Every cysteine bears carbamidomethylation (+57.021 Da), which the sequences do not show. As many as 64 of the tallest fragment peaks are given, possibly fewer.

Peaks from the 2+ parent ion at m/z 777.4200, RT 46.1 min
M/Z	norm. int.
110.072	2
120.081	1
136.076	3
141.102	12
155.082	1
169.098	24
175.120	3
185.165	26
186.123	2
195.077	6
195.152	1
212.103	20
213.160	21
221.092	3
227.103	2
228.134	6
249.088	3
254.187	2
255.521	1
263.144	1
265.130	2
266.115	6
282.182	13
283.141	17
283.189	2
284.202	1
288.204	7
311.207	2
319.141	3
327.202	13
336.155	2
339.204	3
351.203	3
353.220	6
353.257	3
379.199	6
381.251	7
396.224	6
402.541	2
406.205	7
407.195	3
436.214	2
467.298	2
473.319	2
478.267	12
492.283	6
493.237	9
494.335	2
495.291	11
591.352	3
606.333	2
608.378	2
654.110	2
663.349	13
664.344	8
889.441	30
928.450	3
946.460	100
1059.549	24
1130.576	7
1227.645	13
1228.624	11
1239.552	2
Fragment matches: 175.12 y1, 406.21 y4, 493.24 y5, 663.35 y7, 889.44 y9, 946.46 y10, 1059.55 y11, 1130.58 y12, 1227.65 y13, 213.16 b2, 327.20 b3, 495.29 b5, 608.38 b6, 436.21 y9-18^2, 928.45 y10-18, 195.15 b2-18, 478.27 b5-17, 591.35 b6-17, 185.17 a2, 467.30 a5, 141.10 internal PA-28, 155.08 internal GP, 169.10 internal PA, 212.10 internal NP, 227.10 internal PE, 228.13 internal LN, 282.18 internal PAI, 283.14 internal NPA, 339.20 internal PAIG, 396.22 internal LNPA
What it could be: {"VLNPAIGPEGLSGSSR": "secure, 99%"}
Theoretical neutral mass: 1552.8209 Da; Precursor mass error: +2.9 ppm; Explained intensity: 78%; Cleavages seen: 10 of 15; Protein's organism: Homo sapiens; Precursor neutral mass: 1552.825 Da; Stretches of unproven order: V1-L2, P8-E9, G10-L11, G13-S15

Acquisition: The specimen is from Homo sapiens. Fragmented by HCD.